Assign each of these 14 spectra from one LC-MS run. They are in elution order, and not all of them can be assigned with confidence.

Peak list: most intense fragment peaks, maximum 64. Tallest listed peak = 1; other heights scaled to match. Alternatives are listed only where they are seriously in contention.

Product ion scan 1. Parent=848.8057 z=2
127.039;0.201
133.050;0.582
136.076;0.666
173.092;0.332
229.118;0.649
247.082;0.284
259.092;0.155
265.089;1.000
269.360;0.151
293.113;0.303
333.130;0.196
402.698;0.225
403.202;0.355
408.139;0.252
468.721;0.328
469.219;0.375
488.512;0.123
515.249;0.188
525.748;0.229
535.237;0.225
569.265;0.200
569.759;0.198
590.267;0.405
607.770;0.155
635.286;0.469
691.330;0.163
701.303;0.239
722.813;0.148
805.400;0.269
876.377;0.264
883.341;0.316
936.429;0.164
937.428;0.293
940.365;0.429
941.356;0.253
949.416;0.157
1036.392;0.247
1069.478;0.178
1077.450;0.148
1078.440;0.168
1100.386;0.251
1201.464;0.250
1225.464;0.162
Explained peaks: {"immonium Y": 136.076, "b2": 293.113, "b3": 408.139, "y7": 883.341, "y8": 940.365, "y9-CH4SO": 1036.392, "y9": 1100.386}
First choice: YEDSTC(cam)GGTM(ox)ENC(cam)R with an M+1 precursor
Match confidence: 85%
Not ruled out: none
Mods: carbamidomethylation on C6, oxidation on M10 and carbamidomethylation on C13 | Elemental formula: C63H98N20O29S3 | Theoretical neutral mass: 1694.5971 Da | Intensity explained: 20% | Bonds covered: 5 of 13 | Protein: Neutral ceramidase (AO090001000449, Q2UN98)

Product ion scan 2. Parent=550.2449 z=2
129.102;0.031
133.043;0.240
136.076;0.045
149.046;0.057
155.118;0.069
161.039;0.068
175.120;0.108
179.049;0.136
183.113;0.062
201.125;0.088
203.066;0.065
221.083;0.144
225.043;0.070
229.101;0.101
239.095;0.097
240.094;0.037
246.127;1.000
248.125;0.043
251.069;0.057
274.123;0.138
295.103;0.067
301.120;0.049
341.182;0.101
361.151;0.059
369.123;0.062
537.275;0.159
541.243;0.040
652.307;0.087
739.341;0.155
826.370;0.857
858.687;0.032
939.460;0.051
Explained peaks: {"a1": 133.043, "immonium Y": 136.076, "y1": 175.120, "int. LS-H2O": 183.113, "int. LS": 201.125, "int. SD": 203.066, "a2": 246.127, "b2": 274.123, "b3": 361.151, "y4": 537.275, "p-H2O 2+": 541.243, "y5": 652.307, "y6": 739.341, "y7": 826.370, "y8": 939.460}
First choice: C(cam)LSSDAQYR
Match confidence: 99%
Not ruled out: none
Mods: carbamidomethylation on C1 | Elemental formula: C44H70N14O17S | Theoretical neutral mass: 1098.4764 Da | Intensity explained: 72% | Bonds covered: 6 of 8 | Protein: DNA, SC011 (AO090011000565, Q2U068) | Termini: one end was not made by the enzyme

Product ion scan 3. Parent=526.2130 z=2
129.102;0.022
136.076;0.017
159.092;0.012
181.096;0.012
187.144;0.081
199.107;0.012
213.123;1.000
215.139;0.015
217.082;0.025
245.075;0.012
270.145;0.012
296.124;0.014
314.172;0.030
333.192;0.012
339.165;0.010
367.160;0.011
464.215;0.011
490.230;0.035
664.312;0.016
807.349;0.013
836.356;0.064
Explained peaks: {"y1-H2O": 129.102, "immonium W": 159.092, "a2": 217.082, "b2": 245.075, "y2": 333.192, "y6": 807.349}
First choice: DEEETDWK
Match confidence: 40%
Not ruled out: none

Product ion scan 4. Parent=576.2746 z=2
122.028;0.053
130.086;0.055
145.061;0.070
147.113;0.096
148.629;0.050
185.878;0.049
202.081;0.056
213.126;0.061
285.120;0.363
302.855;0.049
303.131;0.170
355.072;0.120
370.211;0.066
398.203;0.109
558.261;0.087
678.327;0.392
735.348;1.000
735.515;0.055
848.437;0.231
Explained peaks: {"b2": 145.061, "b3": 202.081, "b4-H2O": 285.120, "b4": 303.131, "b5-H2O": 398.203, "y6": 678.327, "y7": 735.348, "y8": 848.437}
First choice: SGGTIGPMTSSR with an M+1 precursor
Match confidence: 85%
Not ruled out: none
Mods: none | Elemental formula: C45H79N15O18S | Theoretical neutral mass: 1149.5448 Da | Intensity explained: 76% | Bonds covered: 5 of 11 | Protein: DNA, SC102 (AO090102000599, Q2U9Z9)

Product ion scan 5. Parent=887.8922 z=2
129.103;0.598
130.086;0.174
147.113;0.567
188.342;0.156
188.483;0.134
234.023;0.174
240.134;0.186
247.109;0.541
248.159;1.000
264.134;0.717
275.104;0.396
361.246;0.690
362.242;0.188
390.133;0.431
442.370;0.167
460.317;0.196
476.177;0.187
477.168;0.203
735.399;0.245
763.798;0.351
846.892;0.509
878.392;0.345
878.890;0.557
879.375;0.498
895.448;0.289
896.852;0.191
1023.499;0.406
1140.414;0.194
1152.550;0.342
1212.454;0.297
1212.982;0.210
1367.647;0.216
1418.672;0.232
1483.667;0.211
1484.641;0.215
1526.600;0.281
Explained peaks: {"y1-H2O": 129.103, "y1-NH3": 130.086, "y1": 147.113, "y2": 248.159, "a2": 264.134, "b2-NH3": 275.104, "y3": 361.246, "b3-NH3": 390.133, "y4": 460.317, "b4-H2O": 476.177, "b4-NH3": 477.168, "y6": 735.399, "p-H2O 2+": 878.392, "p-NH3 2+": 878.890, "y7": 895.448, "y8": 1023.499, "y9": 1152.550, "y11": 1367.647, "y12-CH4SO": 1418.672, "b12": 1526.600}
First choice: QYDSQEQC(cam)M(ox)QVLTK with an M+1 precursor
Match confidence: 99%
Not ruled out: none
Mods: carbamidomethylation on C8 and oxidation on M9 | Elemental formula: C72H116N20O28S2 | Theoretical neutral mass: 1772.7709 Da | Intensity explained: 66% | Bonds covered: 9 of 13 | Protein: DNA, SC003 (AO090003000412, Q2ULH3)

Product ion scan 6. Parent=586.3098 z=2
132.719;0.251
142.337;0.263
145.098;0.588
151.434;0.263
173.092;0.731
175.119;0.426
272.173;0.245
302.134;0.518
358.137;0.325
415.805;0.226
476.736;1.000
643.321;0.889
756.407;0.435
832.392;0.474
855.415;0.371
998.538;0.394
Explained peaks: {"a2": 145.098, "b2": 173.092, "y1": 175.119, "b3": 302.134, "y5": 643.321, "y6": 756.407, "y8": 998.538}
First choice: TAELIQQPDR with an M+1 precursor
Match confidence: 99%
Not ruled out: none
Mods: none | Elemental formula: C49H83N15O18 | Theoretical neutral mass: 1169.6041 Da | Intensity explained: 54% | Bonds covered: 5 of 9 | Protein: Beta-mannosidase B (mndB, Q2TXB7)

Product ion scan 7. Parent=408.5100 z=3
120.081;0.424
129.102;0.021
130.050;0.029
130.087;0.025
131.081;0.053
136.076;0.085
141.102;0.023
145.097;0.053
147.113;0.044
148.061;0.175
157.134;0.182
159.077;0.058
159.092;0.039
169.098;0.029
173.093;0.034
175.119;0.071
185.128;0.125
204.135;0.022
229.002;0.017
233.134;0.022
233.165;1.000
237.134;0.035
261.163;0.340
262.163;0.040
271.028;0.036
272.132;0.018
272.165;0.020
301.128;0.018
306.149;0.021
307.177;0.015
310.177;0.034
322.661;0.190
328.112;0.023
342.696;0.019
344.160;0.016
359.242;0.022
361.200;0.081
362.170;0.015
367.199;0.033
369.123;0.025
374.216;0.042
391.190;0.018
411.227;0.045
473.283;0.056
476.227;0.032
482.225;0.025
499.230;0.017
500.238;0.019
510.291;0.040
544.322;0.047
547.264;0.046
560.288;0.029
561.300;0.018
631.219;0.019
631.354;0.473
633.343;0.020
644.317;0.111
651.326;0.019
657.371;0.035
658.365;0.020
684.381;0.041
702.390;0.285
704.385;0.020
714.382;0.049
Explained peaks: {"immonium F": 120.081, "y1-H2O": 129.102, "y1-NH3": 130.087, "immonium Y": 136.076, "y1": 147.113, "y2": 204.135, "b3": 328.112, "y3": 367.199, "y5": 651.326}
First choice: PDDMNFHYGK
Match confidence: 45%
Not ruled out: none

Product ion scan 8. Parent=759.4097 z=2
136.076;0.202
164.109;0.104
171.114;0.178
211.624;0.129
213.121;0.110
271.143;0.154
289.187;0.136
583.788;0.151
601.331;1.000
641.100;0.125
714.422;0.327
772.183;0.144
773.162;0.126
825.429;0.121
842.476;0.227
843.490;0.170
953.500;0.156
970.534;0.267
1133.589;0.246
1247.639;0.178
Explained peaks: {"immonium Y": 136.076, "b2": 171.114, "int. GVN": 271.143, "y3": 289.187, "y6": 601.331, "y7": 714.422, "y8": 842.476, "y9-NH3": 953.500, "y9": 970.534, "y10": 1133.589, "y11": 1247.639}
First choice: LGVNYQQLPTNAAK with an M+1 precursor
Match confidence: 99%
Not ruled out: none
Mods: none | Elemental formula: C67H109N19O21 | Theoretical neutral mass: 1515.8045 Da | Intensity explained: 72% | Bonds covered: 8 of 13 | Protein: DNA, SC003 (AO090003000380, Q2ULK1)

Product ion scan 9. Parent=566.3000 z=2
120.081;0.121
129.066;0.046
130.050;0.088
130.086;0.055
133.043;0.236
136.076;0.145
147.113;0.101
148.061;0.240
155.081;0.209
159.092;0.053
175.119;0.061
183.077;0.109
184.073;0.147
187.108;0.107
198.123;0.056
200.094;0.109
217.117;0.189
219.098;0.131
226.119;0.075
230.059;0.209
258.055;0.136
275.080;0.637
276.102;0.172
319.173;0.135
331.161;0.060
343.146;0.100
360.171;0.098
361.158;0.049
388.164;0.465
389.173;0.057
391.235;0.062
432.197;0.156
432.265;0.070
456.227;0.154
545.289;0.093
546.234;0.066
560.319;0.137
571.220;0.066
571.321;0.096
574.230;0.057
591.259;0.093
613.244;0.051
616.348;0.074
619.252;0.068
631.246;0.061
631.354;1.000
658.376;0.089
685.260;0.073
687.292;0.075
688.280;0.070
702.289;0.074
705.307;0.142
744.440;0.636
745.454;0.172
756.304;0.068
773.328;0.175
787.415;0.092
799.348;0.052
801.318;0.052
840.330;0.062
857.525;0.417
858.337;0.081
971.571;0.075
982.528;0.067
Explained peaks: {"a1": 133.043, "y1": 175.119, "b2-NH3": 258.055, "b2": 275.080, "y3": 319.173, "a3": 360.171, "b3": 388.164, "y4": 432.265, "y5": 560.319, "y6": 631.354, "y7": 744.440, "y8": 857.525, "y9": 971.571}
First choice: C(cam)NLIAQLGSR
Match confidence: 99%
Not ruled out: none
Mods: carbamidomethylation on C1 | Elemental formula: C46H82N16O15S | Theoretical neutral mass: 1130.5866 Da | Intensity explained: 45% | Bonds covered: 8 of 9 | Protein: tripeptidyl-peptidase II (AO090011000235, Q2U0Z5) | Termini: one end was not made by the enzyme

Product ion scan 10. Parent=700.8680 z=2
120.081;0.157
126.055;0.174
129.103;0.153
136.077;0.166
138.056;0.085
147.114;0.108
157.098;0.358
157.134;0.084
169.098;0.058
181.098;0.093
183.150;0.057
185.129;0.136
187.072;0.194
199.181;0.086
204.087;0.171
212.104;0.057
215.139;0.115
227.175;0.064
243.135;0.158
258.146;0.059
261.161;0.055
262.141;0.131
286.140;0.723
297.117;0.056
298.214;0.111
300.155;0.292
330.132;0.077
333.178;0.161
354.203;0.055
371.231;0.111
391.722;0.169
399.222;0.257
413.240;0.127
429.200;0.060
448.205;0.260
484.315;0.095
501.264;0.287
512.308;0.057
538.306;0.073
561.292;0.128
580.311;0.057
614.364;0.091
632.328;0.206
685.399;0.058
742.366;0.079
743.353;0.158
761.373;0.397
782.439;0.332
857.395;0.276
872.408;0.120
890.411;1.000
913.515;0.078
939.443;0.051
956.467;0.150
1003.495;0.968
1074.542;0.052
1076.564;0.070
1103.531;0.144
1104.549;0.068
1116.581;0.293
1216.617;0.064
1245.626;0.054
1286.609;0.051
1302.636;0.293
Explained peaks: {"immonium F": 120.081, "immonium Y": 136.077, "a2": 157.134, "b2": 185.129, "b3": 298.214, "y7 2+": 429.200, "y6": 743.353, "y7": 857.395, "y8-NH3": 939.443, "y8": 956.467, "y9": 1103.531, "y10": 1216.617}
First choice: ALLFVNGYQYGR
Match confidence: 85%
Not ruled out: none
Mods: none | Elemental formula: C66H97N17O17 | Theoretical neutral mass: 1399.7248 Da | Intensity explained: 14% | Bonds covered: 5 of 11 | Protein: Probable beta-galactosidase B (lacB, Q2U6P1)

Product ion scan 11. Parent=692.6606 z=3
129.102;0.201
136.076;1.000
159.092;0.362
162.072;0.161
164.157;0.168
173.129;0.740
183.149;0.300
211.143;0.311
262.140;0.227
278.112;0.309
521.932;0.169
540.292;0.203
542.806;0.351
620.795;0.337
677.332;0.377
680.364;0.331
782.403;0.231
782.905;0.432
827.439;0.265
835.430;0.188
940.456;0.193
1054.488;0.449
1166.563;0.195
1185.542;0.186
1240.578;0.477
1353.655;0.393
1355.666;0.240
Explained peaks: {"immonium Y": 136.076, "immonium W": 159.092, "int. PI-CO": 183.149, "int. PI": 211.143, "b2": 278.112, "y4": 540.292, "y10 2+": 620.795, "y11 2+": 677.332, "y13 2+": 782.403, "y13 2+ isotope": 782.905, "y9": 1054.488, "y10": 1240.578, "y11": 1353.655}
First choice: YNM(ox)SPIIWDNGLDHLDR with an M+1 precursor
Match confidence: 90%
Not ruled out: none
Mods: oxidation on M3 | Elemental formula: C91H135N25O29S | Theoretical neutral mass: 2073.9578 Da | Intensity explained: 59% | Bonds covered: 6 of 16 | Protein: DNA, SC003 (AO090003001342, Q2UJ63)

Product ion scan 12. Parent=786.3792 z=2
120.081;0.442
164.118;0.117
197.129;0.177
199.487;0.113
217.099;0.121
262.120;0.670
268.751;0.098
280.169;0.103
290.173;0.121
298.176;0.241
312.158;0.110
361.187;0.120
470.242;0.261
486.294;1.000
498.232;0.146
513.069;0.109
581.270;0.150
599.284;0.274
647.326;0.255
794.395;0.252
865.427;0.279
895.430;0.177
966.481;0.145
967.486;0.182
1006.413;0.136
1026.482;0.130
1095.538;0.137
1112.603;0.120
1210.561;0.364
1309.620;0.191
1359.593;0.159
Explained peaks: {"immonium F": 120.081, "y4": 581.270, "y7": 895.430, "y8": 1026.482, "y11": 1359.593}
First choice: VLADFMQSVQDYR
Match confidence: 85%
Not ruled out: none
Mods: none | Elemental formula: C69H106N18O22S | Theoretical neutral mass: 1570.7450 Da | Intensity explained: 15% | Bonds covered: 4 of 12 | Protein: DNA, SC005 (AO090005000386, Q2USK9)

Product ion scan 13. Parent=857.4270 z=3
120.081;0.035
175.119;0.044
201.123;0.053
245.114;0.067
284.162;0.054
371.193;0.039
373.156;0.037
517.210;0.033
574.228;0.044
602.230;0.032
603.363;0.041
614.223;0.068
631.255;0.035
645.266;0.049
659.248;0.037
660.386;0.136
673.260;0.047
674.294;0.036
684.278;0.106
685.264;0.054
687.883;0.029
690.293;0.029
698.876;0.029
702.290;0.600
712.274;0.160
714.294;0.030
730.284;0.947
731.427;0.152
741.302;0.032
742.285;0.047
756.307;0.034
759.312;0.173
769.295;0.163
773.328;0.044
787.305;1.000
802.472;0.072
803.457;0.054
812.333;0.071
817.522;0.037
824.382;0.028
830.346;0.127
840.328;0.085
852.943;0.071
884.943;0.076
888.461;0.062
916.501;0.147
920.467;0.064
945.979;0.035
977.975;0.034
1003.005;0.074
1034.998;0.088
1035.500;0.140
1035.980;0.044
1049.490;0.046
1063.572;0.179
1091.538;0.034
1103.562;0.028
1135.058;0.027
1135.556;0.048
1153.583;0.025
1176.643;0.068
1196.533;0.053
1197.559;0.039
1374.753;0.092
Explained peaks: {"immonium F": 120.081, "y1": 175.119, "b2": 201.123, "b3-H2O": 284.162, "b4-H2O": 371.193, "int. PQM(ox)": 373.156, "y5": 603.363, "y6": 660.386, "y13 2+": 687.883, "y7": 731.427, "y8": 802.472, "b8": 824.382, "y9": 916.501, "y18-CH4SO 2+": 945.979, "y18 2+": 977.975, "y19-CH4SO 2+": 1003.005, "y19 2+": 1034.998, "y19 2+ isotope": 1035.500, "b10": 1049.490, "y10": 1063.572, "y20 2+": 1091.538, "y21 2+": 1135.058, "y21 2+ isotope": 1135.556, "y11": 1176.643, "b11": 1196.533, "y13": 1374.753}
First choice: LSTSLNDAPQM(ox)PTLFNAAGPFAIR plus a sodium ion in place of a proton (+21.982 Da), site not determined
Match confidence: 90%
Not ruled out: none
Protein: DNA, SC012 (AO090012000708, Q2UC76)

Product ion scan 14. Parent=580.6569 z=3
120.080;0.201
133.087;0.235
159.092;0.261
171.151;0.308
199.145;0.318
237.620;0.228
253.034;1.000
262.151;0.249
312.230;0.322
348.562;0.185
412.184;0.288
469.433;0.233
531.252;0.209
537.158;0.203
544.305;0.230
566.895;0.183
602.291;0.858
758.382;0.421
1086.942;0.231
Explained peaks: {"immonium W": 159.092, "a2": 171.151, "b2": 199.145, "y4 2+": 237.620, "y2": 262.151, "b3": 312.230, "y5": 531.252, "y6": 602.291, "y8": 758.382}
First choice: VVLVVIDGWGVAGPDSR with an M+1 precursor
Match confidence: 90%
Not ruled out: none
Mods: none | Elemental formula: C79H127N21O23 | Theoretical neutral mass: 1737.9414 Da | Intensity explained: 51% | Bonds covered: 7 of 16 | Protein: 2,3-bisphosphoglycerate-independent phosphoglycerate mutase (AO090005001300, Q2UQD0)

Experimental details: Species listed for the study: Lathyrus oleraceus and Aspergillus oryzae RIB40. Aqueous extracts of colonized peas; SDC lysis, TCEP/CAA reduction-alkylation, Lys-C/trypsin digestion, C18 cleanup; nanoLC C18 85 min gradient, Orbitrap Exploris 480 DDA HCD, technical triplicates. Conditions of this sample: material: aqueous extract of colonized pea; time: 7 days; medium: whole yellow pea (solid-state fermentation). The protein sample was treated with trypsin for digestion. Tandem mass spectra were obtained on Orbitrap Exploris 480.